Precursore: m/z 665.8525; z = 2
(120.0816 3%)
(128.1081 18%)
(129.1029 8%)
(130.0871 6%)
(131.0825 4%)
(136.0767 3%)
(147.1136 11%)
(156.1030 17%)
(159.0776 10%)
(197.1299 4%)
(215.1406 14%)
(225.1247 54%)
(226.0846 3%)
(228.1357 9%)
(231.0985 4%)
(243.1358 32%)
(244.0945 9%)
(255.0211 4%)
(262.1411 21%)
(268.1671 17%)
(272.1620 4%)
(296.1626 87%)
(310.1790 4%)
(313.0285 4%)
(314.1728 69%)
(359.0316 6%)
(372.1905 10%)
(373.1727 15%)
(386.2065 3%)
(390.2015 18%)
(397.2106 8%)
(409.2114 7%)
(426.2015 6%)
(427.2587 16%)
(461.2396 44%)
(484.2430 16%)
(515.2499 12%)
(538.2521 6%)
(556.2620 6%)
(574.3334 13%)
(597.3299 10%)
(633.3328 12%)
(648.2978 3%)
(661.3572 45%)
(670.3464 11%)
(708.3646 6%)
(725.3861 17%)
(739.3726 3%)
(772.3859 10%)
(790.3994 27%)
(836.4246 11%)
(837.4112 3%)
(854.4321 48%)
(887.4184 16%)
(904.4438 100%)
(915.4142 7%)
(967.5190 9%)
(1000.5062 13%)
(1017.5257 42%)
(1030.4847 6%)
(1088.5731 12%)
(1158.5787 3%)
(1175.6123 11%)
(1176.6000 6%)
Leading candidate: (+42.01)-LSALNESLAQDK [0.99]
Mods: acetylation on the N-terminus; Chemical formula: C56H95N15O22; Theoretical neutral mass: 1329.6776 Da; Precursor mass error: +9.6 ppm; Intensity explained: 74%; Cleavages seen: 10 of 11
Peaks accounted for: 128.1081 = a1, 129.1029 = y1-H2O, 130.0871 = y1-NH3, 131.0825 = internal-SA-CO, 147.1136 = y1, 156.1030 = b1, 159.0776 = internal-SA, 215.1406 = a2, 225.1247 = b2-H2O, 226.0846 = internal-NE-H2O, 228.1357 = internal-LN, 243.1358 = b2, 244.0945 = internal-NE, 262.1411 = y2, 272.1620 = internal-SAL, 296.1626 = b3-H2O, 314.1728 = b3, 372.1905 = y3-H2O, 373.1727 = y3-NH3, 386.2065 = internal-SALN, 390.2015 = y3, 427.2587 = b4, 461.2396 = y4, 661.3572 = y6, 670.3464 = b6, 739.3726 = b7-H2O, 772.3859 = y7-H2O, 790.3994 = y7, 887.4184 = y8-NH3, 904.4438 = y8, 1000.5062 = y9-NH3, 1017.5257 = y9, 1088.5731 = y10, 1158.5787 = y11-NH3

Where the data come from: The sample analysed here came from Homo sapiens. The proteins had been digested by trypsin. The experiment used HCD for fragmentation.